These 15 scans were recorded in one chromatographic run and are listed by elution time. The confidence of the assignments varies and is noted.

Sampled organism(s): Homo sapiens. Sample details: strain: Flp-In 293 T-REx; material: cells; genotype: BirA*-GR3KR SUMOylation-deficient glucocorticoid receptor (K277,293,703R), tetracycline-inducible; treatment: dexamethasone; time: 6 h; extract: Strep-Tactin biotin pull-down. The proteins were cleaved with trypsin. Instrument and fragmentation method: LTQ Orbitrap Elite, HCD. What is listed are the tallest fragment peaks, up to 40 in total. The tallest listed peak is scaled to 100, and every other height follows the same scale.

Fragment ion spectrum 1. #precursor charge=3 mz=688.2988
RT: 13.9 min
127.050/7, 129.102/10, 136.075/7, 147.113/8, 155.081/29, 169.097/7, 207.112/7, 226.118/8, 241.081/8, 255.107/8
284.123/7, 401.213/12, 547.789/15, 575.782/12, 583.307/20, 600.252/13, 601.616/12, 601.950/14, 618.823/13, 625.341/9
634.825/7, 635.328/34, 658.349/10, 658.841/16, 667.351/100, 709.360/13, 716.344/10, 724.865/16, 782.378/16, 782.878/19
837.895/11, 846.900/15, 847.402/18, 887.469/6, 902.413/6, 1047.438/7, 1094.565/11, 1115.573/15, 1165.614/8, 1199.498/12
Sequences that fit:
1. GSQEDDPAATQRPPS[Phospho]NGGAK [80%]
2. anything else [20%]
Fragment ions: 127.050 -> b2-H2O, 129.102 -> y1-H2O, 147.113 -> y1, 169.097 -> PA internal, 255.107 -> b3-H2O, 284.123 -> DPA internal, 547.789 -> y11-H3PO4²⁺, 583.307 -> y12-H3PO4²⁺, 618.823 -> y13-H3PO4²⁺, 625.341 -> PAATQR internal, 667.351 -> y14-H3PO4²⁺, 709.360 -> y8-H3PO4, 716.344 -> y14²⁺, 724.865 -> y15-H3PO4²⁺, 782.378 -> y16-H3PO4²⁺, 782.878 -> y16-H3PO4²⁺ isotope, 846.900 -> y17-H3PO4²⁺, 847.402 -> y17-H3PO4²⁺ isotope, 1094.565 -> y11-H3PO4, 1165.614 -> y12-H3PO4

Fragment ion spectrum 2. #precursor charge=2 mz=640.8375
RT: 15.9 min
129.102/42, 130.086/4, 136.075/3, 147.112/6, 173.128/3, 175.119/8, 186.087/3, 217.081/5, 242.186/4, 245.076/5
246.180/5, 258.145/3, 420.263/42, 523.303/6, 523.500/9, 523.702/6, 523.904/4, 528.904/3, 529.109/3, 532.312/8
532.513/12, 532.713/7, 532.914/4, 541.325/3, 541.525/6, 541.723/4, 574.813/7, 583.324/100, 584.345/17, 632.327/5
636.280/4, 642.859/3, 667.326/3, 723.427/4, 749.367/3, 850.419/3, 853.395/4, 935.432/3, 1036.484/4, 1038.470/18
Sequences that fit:
1. LKGQADYEEVK picked at isotope +1 [70%]
2. anything else [30%]
Fragment ions: 129.102 -> y1-H2O, 130.086 -> y1-NH3, 136.075 -> immonium Y, 147.112 -> y1, 242.186 -> b2, 246.180 -> y2, 667.326 -> y5, 853.395 -> y7, 1038.470 -> y9

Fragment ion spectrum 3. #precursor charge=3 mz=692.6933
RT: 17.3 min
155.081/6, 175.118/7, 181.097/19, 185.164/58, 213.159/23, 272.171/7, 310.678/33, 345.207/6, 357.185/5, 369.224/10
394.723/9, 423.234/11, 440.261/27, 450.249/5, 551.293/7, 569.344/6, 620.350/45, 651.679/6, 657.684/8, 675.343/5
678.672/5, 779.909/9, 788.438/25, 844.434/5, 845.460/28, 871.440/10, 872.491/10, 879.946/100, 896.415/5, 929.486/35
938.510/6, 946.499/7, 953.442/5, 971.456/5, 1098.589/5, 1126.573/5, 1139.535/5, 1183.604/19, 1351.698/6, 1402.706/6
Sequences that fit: not identified

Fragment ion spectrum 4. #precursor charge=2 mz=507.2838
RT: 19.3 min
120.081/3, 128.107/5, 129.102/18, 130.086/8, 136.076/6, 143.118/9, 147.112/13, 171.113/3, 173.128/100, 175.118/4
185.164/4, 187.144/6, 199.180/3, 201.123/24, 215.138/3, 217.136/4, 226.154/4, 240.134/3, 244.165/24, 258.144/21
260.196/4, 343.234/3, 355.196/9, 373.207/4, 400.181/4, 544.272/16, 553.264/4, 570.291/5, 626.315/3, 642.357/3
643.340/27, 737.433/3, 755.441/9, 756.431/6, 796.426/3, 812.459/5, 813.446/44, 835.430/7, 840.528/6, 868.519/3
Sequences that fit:
1. TVGIVGNQ[Deamidated]PK [90%]
2. TVGIVGN[Deamidated]QPK [5%]
Same sequence; the site is what is uncertain.
Formula: C44H76N12O15; Monoisotopic mass: 1012.5553 Da; Backbone bonds with an ion: 7 of 9; Protein's organism: Homo sapiens
Fragment ions (best match): 129.102 -> y1-H2O, 130.086 -> y1-NH3, 143.118 -> GI-CO internal, 147.112 -> y1, 171.113 -> GI internal, 173.128 -> a2, 201.123 -> b2, 226.154 -> y2-H2O, 240.134 -> b3-H2O, 244.165 -> y2, 258.144 -> b3, 355.196 -> y3-H2O, 373.207 -> y3, 400.181 -> VGNQ[Deamidated] internal, 544.272 -> y5, 626.315 -> y6-NH3, 643.340 -> y6, 796.426 -> y8-NH3, 813.446 -> y8

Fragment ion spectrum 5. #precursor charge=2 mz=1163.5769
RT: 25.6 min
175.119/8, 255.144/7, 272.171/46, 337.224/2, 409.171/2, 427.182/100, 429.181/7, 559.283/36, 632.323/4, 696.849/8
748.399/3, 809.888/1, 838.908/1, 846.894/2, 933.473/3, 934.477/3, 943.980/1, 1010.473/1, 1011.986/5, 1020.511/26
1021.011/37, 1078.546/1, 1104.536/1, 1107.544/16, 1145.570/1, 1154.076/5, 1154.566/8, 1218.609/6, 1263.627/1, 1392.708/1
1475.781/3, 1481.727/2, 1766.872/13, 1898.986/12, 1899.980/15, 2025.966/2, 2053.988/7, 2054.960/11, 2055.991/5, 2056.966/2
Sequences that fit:
1. GVEPGPLGPEERPPPAADASEPR picked at isotope +1 [90%]
Formula: C100H157N29O35; Monoisotopic mass: 2324.1397 Da; Backbone bonds with an ion: 9 of 22; Protein's organism: Homo sapiens
Fragment ions: 175.119 -> y1, 255.144 -> y2-NH3, 272.171 -> y2, 559.283 -> y5, 632.323 -> y12²⁺, 696.849 -> y13²⁺, 809.888 -> y15²⁺, 933.473 -> b10, 934.477 -> y18-H2O²⁺, 1010.473 -> y10, 1011.986 -> y20-NH3²⁺, 1020.511 -> y20²⁺, 1021.011 -> y20²⁺ isotope, 1107.544 -> y11, 1154.076 -> prec-H2O²⁺, 1154.566 -> prec-NH3²⁺, 1218.609 -> b12, 1263.627 -> y12, 1392.708 -> y13, 1766.872 -> b18, 2053.988 -> b21

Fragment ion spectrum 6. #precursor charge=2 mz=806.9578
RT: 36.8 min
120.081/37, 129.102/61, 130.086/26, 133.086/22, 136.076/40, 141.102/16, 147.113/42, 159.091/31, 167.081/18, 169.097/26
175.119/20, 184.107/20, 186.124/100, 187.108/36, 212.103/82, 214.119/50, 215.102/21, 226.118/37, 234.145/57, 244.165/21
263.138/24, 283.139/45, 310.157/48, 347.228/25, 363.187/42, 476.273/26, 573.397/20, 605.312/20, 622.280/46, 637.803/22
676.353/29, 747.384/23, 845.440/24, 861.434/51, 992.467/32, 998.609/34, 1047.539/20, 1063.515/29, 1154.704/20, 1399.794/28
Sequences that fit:
1. NVGSTGVAK[Biotin]IIISK [85%]
2. anything else [15%]
Formula: C71H125N19O21S; Monoisotopic mass: 1611.9018 Da; Backbone bonds with an ion: 7 of 13; Protein's organism: Homo sapiens
Fragment ions: 129.102 -> y1-H2O, 130.086 -> y1-NH3, 147.113 -> y1, 186.124 -> a2, 214.119 -> b2, 234.145 -> y2, 347.228 -> y3, 573.397 -> y5, 998.609 -> y7, 1154.704 -> y9, 1399.794 -> y12

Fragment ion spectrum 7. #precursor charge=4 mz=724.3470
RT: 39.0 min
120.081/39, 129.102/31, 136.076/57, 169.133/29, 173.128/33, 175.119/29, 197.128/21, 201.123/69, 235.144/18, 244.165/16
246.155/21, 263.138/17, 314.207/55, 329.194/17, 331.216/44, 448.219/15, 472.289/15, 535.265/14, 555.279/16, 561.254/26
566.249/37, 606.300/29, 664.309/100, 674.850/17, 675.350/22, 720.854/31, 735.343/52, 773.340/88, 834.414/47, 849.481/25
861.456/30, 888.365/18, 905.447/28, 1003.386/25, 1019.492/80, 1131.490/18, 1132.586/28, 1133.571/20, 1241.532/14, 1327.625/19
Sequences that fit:
1. VYANIGEDTYDIVIPVKDDPDEGEAR picked at isotope +1 [90%]
Formula: C126H193N31O47; Monoisotopic mass: 2892.3665 Da; Backbone bonds with an ion: 11 of 25; Protein's organism: Homo sapiens
Fragment ions: 136.076 -> immonium Y, 169.133 -> PV-CO internal, 175.119 -> y1, 197.128 -> PV internal, 235.144 -> a2, 246.155 -> y2, 263.138 -> b2, 448.219 -> b4, 555.279 -> PVKDD internal, 566.249 -> y10²⁺, 664.309 -> y12²⁺, 720.854 -> y13²⁺, 773.340 -> y7, 888.365 -> y8, 1003.386 -> y9, 1131.490 -> y10, 1241.532 -> b11

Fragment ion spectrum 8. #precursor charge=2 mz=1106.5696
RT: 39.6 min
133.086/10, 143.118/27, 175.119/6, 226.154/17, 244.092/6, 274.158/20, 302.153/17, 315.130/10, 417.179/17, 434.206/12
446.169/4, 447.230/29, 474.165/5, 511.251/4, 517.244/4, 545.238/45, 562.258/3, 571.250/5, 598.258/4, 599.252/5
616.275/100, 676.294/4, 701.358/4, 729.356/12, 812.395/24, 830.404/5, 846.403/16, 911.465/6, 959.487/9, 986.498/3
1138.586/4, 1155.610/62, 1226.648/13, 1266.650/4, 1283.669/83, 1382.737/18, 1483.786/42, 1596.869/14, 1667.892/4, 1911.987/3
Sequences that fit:
1. [Carbamidomethyl]-IMDQAITVGAPVIGLNDSGGAR [70%]
2. anything else [30%]
Fragment ions: 143.118 -> a1, 175.119 -> y1, 244.092 -> DQ internal, 274.158 -> a2, 302.153 -> b2, 315.130 -> DQA internal, 417.179 -> b3, 446.169 -> MDQA internal, 447.230 -> y5, 517.244 -> a4, 545.238 -> b4, 562.258 -> y6, 598.258 -> b5-H2O, 599.252 -> b5-NH3, 616.275 -> b5, 676.294 -> y7, 729.356 -> b6, 812.395 -> b7-H2O, 830.404 -> b7, 846.403 -> y9, 911.465 -> b8-H2O, 959.487 -> y10, 986.498 -> b9, 1138.586 -> y12-NH3, 1155.610 -> y12, 1226.648 -> y13, 1266.650 -> y14-NH3, 1283.669 -> y14, 1382.737 -> y15, 1483.786 -> y16, 1596.869 -> y17, 1667.892 -> y18

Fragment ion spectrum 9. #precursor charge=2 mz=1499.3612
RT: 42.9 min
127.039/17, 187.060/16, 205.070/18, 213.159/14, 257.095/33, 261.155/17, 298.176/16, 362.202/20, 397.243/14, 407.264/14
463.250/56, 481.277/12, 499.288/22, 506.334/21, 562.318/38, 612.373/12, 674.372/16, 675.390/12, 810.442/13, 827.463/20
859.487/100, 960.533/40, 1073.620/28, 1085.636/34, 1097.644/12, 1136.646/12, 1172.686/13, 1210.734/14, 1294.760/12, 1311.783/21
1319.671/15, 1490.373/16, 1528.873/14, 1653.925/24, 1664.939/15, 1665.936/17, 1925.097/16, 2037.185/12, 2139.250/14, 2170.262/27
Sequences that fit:
1. VLTQGINTPPVLVHNQLVLTPSIVTTNK picked at isotope +1 [90%]
Formula: C135H230N36O40; Monoisotopic mass: 2995.7070 Da; Backbone bonds with an ion: 13 of 27; Protein's organism: Homo sapiens
Fragment ions: 213.159 -> b2, 261.155 -> y2, 298.176 -> PSI internal, 362.202 -> y3, 397.243 -> PSIV internal, 407.264 -> PPVL internal, 463.250 -> y4, 481.277 -> b5-H2O, 499.288 -> b5, 506.334 -> PPVLV internal, 562.318 -> y5, 612.373 -> b6, 810.442 -> b8-NH3, 827.463 -> b8, 859.487 -> y8, 960.533 -> y9, 1073.620 -> y10, 1085.636 -> y20²⁺, 1172.686 -> y11, 1664.939 -> y15, 1665.936 -> y15 isotope, 2037.185 -> b19, 2170.262 -> y20

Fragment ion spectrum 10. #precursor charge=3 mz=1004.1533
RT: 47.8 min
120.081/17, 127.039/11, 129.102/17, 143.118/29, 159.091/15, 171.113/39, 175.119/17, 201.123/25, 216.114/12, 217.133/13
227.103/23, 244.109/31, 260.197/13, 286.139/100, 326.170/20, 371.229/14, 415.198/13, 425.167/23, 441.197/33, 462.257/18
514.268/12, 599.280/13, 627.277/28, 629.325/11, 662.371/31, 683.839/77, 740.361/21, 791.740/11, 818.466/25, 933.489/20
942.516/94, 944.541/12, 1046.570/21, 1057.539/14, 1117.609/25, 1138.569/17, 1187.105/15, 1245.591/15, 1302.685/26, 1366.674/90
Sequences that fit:
1. GLDIPEVDWIVQ[Deamidated]YDPPDDPKEYIHR [45%]
2. GLDIPEVDWIVQYDPPDDPKEYIHR picked at isotope +1 [40%]
3. anything else [15%]
The extra dalton could be deamidation or an isotope peak.
Protein's organism: Homo sapiens
Fragment ions (best match): 143.118 -> a2, 159.091 -> immonium W, 171.113 -> b2, 175.119 -> y1, 227.103 -> PE internal, 286.139 -> b3, 326.170 -> DIP internal, 415.198 -> DWI internal, 425.167 -> DPPD internal, 441.197 -> PEVD internal, 514.268 -> VDWI internal, 627.277 -> PEVDW internal, 683.839 -> y11²⁺, 740.361 -> PEVDWI internal, 942.516 -> y7, 1057.539 -> y8, 1138.569 -> b10, 1366.674 -> b12

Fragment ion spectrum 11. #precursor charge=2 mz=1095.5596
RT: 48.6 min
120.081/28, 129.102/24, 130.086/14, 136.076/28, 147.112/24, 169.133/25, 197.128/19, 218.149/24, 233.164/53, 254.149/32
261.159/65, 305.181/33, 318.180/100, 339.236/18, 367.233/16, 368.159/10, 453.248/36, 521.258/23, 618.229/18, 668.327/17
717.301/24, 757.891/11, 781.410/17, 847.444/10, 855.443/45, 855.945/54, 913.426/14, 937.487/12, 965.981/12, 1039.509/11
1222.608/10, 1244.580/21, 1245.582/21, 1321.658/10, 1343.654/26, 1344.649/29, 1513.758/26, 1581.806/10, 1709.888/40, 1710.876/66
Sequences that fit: unknown

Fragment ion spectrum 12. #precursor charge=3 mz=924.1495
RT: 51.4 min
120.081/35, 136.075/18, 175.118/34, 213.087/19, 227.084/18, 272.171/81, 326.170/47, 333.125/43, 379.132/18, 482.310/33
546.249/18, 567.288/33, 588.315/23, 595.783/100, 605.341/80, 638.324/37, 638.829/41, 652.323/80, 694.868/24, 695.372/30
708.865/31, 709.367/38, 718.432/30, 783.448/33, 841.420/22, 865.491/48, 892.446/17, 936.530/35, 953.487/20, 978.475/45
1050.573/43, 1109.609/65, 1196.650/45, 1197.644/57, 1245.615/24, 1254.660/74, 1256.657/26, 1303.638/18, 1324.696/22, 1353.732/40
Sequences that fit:
1. VSQLFHEHPDLIVGFNAFLPLGYR picked at isotope +1 [90%]
Formula: C132H193N33O33; Monoisotopic mass: 2768.4439 Da; Backbone bonds with an ion: 13 of 23; Protein's organism: Homo sapiens
Fragment ions: 120.081 -> immonium F, 136.075 -> immonium Y, 175.118 -> y1, 213.087 -> PD internal, 326.170 -> PDL internal, 588.315 -> y5-NH3, 595.783 -> b10²⁺, 605.341 -> y5, 652.323 -> b11²⁺, 708.865 -> b12²⁺, 709.367 -> b12²⁺ isotope, 718.432 -> y6, 841.420 -> b7, 865.491 -> y7, 936.530 -> y8, 978.475 -> b8, 1050.573 -> y9, 1197.644 -> y10, 1254.660 -> y11, 1303.638 -> b11, 1353.732 -> y12

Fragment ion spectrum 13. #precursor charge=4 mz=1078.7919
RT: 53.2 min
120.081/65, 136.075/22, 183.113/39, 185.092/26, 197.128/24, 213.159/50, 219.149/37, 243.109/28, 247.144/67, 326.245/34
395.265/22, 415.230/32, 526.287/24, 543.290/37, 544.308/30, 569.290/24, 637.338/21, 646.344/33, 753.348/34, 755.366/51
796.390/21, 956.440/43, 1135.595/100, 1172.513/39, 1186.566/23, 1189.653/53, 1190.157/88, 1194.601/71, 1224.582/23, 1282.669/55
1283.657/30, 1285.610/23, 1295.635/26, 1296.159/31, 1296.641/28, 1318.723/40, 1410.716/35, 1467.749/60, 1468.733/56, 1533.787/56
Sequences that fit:
1. VFLTTPDAAGVNQLFFTTPDLSAQHLQLLTDNSPDQGPNK picked at isotope +1 [40%]
2. VFLTTPDAAGVN[Deamidated]QLFFTTPDLSAQHLQLLTDNSPDQGPNK [15%]
3. anything else [45%]
The extra dalton could be deamidation or an isotope peak.
Fragment ions (best match): 120.081 -> immonium F, 219.149 -> a2, 247.144 -> b2, 415.230 -> y4, 543.290 -> y5, 544.308 -> b5-H2O, 755.366 -> y7, 956.440 -> y9, 1172.513 -> y11, 1194.601 -> y22²⁺, 1285.610 -> y12, 1295.635 -> y24²⁺, 1296.641 -> b13-H2O, 1410.716 -> b14-NH3

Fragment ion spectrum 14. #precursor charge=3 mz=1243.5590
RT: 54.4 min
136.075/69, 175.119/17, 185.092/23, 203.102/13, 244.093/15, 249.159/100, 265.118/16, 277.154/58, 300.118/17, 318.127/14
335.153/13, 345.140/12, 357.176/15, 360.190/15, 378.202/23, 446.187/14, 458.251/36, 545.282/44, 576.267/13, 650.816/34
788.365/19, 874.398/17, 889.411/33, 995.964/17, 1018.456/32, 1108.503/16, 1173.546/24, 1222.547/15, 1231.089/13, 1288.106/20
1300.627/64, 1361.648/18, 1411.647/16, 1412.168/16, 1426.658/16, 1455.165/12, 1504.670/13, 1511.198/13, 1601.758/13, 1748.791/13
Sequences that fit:
1. LYTTDQSTFDILQDLEFSSGS[Phospho]PGKETNESPWR [75%]
2. LYTTDQSTFDILQDLEFS[Phospho]SGSPGKETNESPWR [10%]
3. LYTTDQSTFDILQDLEFSS[Phospho]GSPGKETNESPWR [5%]
Same sequence; the site is what is uncertain.
Protein's organism: Homo sapiens
Fragment ions (best match): 136.075 -> immonium Y, 175.119 -> y1, 185.092 -> SP internal, 203.102 -> TT internal, 244.093 -> DQ internal, 249.159 -> a2, 265.118 -> YT internal, 277.154 -> b2, 300.118 -> TTD-H2O internal, 318.127 -> TTD internal, 345.140 -> TDQ internal, 357.176 -> LQD internal, 360.190 -> b3-H2O, 378.202 -> b3, 446.187 -> TTDQ internal, 458.251 -> y3, 545.282 -> y4, 576.267 -> b5-H2O, 650.816 -> y11²⁺, 788.365 -> y6, 874.398 -> y16-H3PO4²⁺, 889.411 -> y7, 1018.456 -> y8, 1173.546 -> y21-H3PO4²⁺, 1222.547 -> y21²⁺, 1300.627 -> y11, 1426.658 -> y13-H3PO4

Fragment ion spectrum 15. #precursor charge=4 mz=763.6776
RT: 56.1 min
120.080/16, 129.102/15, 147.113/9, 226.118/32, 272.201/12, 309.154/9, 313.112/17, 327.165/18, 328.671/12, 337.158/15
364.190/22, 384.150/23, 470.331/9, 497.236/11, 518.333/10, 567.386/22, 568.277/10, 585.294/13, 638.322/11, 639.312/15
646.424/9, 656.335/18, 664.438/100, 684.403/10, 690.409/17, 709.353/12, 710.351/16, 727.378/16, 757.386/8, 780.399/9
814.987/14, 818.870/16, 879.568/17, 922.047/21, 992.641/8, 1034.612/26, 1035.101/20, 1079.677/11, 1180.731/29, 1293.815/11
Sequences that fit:
1. QSNALAAAAANPQTLTSFITSLSKPPPLIK picked at isotope +1 [95%]
Formula: C137H228N36O42; Monoisotopic mass: 3049.6812 Da; Backbone bonds with an ion: 15 of 29; Protein's organism: Homo sapiens
Fragment ions: 120.080 -> immonium F, 129.102 -> y1-H2O, 147.113 -> y1, 226.118 -> PQ internal, 309.154 -> PQT-H2O internal, 313.112 -> b3-NH3, 327.165 -> PQT internal, 384.150 -> b4-NH3, 470.331 -> y4, 497.236 -> b5-NH3, 518.333 -> PPPLI internal, 567.386 -> y5, 568.277 -> b6-NH3, 585.294 -> b6, 638.322 -> b7-H2O, 639.312 -> b7-NH3, 656.335 -> b7, 664.438 -> y6, 709.353 -> b8-H2O, 710.351 -> b8-NH3, 727.378 -> b8, 780.399 -> b9-H2O, 814.987 -> y15²⁺, 879.568 -> y8, 922.047 -> y17²⁺, 992.641 -> y9, 1034.612 -> y19²⁺, 1079.677 -> y10, 1180.731 -> y11, 1293.815 -> y12